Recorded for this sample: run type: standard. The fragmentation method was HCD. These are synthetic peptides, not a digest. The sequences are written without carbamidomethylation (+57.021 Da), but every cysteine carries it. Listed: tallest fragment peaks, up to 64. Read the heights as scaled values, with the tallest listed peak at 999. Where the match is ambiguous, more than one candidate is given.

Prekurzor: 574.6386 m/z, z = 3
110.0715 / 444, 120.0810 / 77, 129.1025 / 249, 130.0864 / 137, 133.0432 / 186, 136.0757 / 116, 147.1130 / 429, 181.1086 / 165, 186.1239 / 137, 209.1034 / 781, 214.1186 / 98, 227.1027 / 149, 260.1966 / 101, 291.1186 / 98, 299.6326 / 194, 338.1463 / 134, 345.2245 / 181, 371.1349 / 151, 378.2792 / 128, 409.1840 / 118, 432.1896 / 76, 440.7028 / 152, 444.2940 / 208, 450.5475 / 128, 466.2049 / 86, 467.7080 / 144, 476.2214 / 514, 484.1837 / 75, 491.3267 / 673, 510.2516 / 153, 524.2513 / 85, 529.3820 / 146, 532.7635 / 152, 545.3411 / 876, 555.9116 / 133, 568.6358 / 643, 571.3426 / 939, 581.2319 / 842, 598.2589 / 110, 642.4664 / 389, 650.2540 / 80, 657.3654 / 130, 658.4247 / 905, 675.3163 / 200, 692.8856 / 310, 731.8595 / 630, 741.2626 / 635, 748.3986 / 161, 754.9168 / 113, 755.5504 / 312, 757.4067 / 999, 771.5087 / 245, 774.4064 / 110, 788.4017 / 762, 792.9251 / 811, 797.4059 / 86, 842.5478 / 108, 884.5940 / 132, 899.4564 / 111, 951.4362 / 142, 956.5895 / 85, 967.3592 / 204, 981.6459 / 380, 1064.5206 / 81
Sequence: HAEAGDCPEILRLIK (prob. 99%)
Formula: C74H124N22O23S
Calculated mass: 1720.8930 Da
Error: +0.5 ppm
Explained intensity: 69%
Bonds covered: 14 of 14
Precursor neutral mass: 1720.894 Da
Fragment annotation:
110.0715 / 444 "immonium H", 120.0810 / 77 "?", 129.1025 / 249 "y1-H2O+", 130.0864 / 137 "y1-NH3+", 133.0432 / 186 "immonium C(cam)", 136.0757 / 116 "?", 147.1130 / 429 "y1+", 181.1086 / 165 "a2+", 186.1239 / 137 "?", 209.1034 / 781 "b2+", 214.1186 / 98 "?", 227.1027 / 149 "int. PE", 260.1966 / 101 "y2+", 291.1186 / 98 "b6++", 299.6326 / 194 "?", 338.1463 / 134 "b3+", 345.2245 / 181 "?", 371.1349 / 151 "b7++", 378.2792 / 128 "y6++", 409.1840 / 118 "b4+", 432.1896 / 76 "?", 440.7028 / 152 "?", 444.2940 / 208 "?", 450.5475 / 128 "?", 466.2049 / 86 "b5+", 467.7080 / 144 "?", 476.2214 / 514 "?", 484.1837 / 75 "b9++", 491.3267 / 673 "y8++", 510.2516 / 153 "?", 524.2513 / 85 "?", 529.3820 / 146 "y4+", 532.7635 / 152 "?", 545.3411 / 876 "?", 555.9116 / 133 "?", 568.6358 / 643 "precursor-H2O+++", 571.3426 / 939 "y9++", 581.2319 / 842 "b6+", 598.2589 / 110 "?", 642.4664 / 389 "y5+", 650.2540 / 80 "?", 657.3654 / 130 "y11++", 658.4247 / 905 "?", 675.3163 / 200 "b12++", 692.8856 / 310 "y12++", 731.8595 / 630 "b13++", 741.2626 / 635 "b7+", 748.3986 / 161 "y13-H2O++", 754.9168 / 113 "?", 755.5504 / 312 "y6+", 757.4067 / 999 "y13++", 771.5087 / 245 "?", 774.4064 / 110 "?", 788.4017 / 762 "b14++", 792.9251 / 811 "y14++", 797.4059 / 86 "?", 842.5478 / 108 "?", 884.5940 / 132 "y7+", 899.4564 / 111 "?", 951.4362 / 142 "?", 956.5895 / 85 "?", 967.3592 / 204 "b9+", 981.6459 / 380 "y8+", 1064.5206 / 81 "?"